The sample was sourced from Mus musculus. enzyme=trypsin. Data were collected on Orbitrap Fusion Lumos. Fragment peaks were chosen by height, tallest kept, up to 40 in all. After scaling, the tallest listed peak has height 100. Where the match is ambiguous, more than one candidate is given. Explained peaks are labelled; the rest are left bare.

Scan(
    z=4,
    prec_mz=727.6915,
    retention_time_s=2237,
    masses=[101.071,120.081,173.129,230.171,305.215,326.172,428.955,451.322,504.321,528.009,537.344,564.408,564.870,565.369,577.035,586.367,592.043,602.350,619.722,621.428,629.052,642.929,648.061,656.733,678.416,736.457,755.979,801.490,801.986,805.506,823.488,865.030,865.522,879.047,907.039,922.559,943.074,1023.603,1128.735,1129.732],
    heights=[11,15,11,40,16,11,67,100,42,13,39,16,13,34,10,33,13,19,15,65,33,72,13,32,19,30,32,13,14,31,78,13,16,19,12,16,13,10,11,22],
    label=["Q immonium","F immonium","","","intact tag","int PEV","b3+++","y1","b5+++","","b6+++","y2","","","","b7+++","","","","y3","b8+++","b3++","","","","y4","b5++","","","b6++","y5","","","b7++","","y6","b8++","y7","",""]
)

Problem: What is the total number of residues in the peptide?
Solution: Length: 15 residues.

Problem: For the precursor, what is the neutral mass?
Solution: Subtract 1.00728 from the m/z and multiply the result by 4: 2906.737 Da.

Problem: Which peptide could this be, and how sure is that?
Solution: (+304.21)-K(+304.21)K(+304.21)DPEVFQTVSDGLK(+304.21) - 99%

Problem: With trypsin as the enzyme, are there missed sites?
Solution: The count is 2, after K1 and K2.